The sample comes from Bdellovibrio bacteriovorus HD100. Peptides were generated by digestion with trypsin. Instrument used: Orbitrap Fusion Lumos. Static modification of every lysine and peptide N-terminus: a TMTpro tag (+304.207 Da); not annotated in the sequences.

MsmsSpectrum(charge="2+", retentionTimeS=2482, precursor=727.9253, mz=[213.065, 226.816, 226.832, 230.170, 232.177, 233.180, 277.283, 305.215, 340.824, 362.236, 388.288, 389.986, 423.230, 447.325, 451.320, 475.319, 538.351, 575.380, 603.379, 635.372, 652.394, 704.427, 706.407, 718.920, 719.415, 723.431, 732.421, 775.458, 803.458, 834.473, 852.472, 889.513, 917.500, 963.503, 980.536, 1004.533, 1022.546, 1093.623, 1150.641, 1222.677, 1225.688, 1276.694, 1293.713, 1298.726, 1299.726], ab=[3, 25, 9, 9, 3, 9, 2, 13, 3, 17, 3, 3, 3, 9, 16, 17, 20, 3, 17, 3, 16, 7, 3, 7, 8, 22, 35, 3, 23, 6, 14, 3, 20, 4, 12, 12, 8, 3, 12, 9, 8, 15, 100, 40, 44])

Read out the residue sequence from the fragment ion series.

The precursor ion at m/z 727.9253 carries charge 2+, so its neutral mass is 1453.836 Da.

Stepping through the y ions from the C-terminus, beginning from water plus a proton (19.018):
y1 451.320: +432.302 = K(+304.21)
y2 538.351: +87.031 = S
y3 652.394: +114.043 = N
y4 723.431: +71.037 = A
y5 852.472: +129.041 = E
y6 980.536: +128.064 = Q
y7 1093.623: +113.087 = L/I
Going from the last y ion to the whole peptide (MH+): 361.22 = G with the terminal +304.21

b series, N-terminal end first, starting from the mass of a proton (1.007):
b1 362.236: +361.229 = G with the terminal +304.21
b2 475.319: +113.083 = L/I
b3 603.379: +128.060 = Q
b4 732.421: +129.042 = E
b5 803.458: +71.037 = A
b6 917.500: +114.042 = N
b7 1004.533: +87.033 = S
Whole peptide (MH+, less water) minus the last b ion: 432.30 = K(+304.21)

Calculated mass 1453.839 Da; matched peptide GLQEANSK. The steps do not tell L from I, so the letters chosen there are not shown by the ladders.

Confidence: high
Fragment annotation: 305.215 (whole tag), 362.236 (b1), 447.325 (a2), 451.320 (y1), 475.319 (b2), 538.351 (y2), 575.380 (a3), 603.379 (b3), 635.372 (y3-17), 652.394 (y3), 704.427 (a4), 706.407 (y4-17), 718.920 (p-18(2+)), 719.415 (p-17(2+)), 723.431 (y4), 732.421 (b4), 775.458 (a5), 803.458 (b5), 852.472 (y5), 917.500 (b6), 963.503 (y6-17), 980.536 (y6), 1004.533 (b7), 1093.623 (y7)